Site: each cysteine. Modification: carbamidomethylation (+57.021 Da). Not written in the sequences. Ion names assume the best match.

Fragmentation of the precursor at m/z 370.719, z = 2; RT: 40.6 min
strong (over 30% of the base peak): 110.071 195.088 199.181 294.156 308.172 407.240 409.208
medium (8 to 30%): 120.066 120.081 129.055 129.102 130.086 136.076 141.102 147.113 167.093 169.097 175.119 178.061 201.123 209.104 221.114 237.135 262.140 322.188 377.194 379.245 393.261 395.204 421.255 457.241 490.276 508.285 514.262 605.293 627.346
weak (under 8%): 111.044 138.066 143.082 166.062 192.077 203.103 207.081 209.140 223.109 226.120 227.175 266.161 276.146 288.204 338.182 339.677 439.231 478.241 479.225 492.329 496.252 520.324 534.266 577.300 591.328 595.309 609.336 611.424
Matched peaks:
120.066 y1
221.114 y2
237.135 b2
407.240 b4
520.324 b5
203.103 y2-18
209.140 a2
379.245 a4
492.329 a5
110.071 immonium H
Matches:
1. HVIGITT - tentative, 40%
Measured neutral mass: 739.423 Da

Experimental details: Proteins were cut into peptides with trypsin. The spectra come from Orbitrap Exploris 480, and fragmentation was by HCD.